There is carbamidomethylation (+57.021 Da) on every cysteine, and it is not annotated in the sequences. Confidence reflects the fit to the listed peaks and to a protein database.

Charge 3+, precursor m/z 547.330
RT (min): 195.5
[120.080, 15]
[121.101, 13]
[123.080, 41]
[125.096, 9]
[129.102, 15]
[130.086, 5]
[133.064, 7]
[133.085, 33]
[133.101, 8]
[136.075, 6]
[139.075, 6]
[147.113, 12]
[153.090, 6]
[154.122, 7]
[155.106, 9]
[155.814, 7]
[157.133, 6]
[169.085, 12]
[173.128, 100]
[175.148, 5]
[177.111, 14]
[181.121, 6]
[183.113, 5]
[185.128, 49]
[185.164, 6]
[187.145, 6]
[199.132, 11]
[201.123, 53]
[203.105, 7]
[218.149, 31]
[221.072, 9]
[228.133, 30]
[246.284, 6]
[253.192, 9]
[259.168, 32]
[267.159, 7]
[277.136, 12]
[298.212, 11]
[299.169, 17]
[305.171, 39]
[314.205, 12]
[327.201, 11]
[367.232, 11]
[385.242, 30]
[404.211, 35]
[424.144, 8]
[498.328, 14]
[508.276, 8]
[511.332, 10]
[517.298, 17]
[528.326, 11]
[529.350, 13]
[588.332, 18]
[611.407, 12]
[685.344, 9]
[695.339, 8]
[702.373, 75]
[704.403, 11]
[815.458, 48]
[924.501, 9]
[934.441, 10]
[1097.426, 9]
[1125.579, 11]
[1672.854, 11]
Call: SLLALINVLNALADAK at M+1
Chance of being right: 90%
Also possible: none close
Mods: none
Monoisotopic mass: 1637.9716 Da
Bonds covered: 12 of 15
Taxon: Homo sapiens
Measured neutral mass: 1638.968 Da (M+1 peak)
Annotated peaks: y1 at 147.11 | y2 at 218.15 | y4 at 404.21 | y5 at 517.30 | y6 at 588.33 | y7 at 702.37 | y8 at 815.46 | b2 at 201.12 | b3 at 314.21 | b4 at 385.24 | b5 at 498.33 | b6 at 611.41 | y1-H2O at 129.10 | y1-NH3 at 130.09 | y7-NH3 at 685.34 | b2-H2O at 183.11 | b4-H2O at 367.23 | a2 at 173.13 | int(LA-CO) at 157.13 | int(LA) at 185.13 | int(IN) at 228.13 | int(LLA) at 298.21 | int(LNA) at 299.17 | int(INV) at 327.20

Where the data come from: Source organism: Homo sapiens. Sample details: run type: fraction series; strain: HEK293; material: cells; dose: 1 mg peptide; fraction: 02. Proteolysis was carried out with trypsin. Fragmentation type: HCD.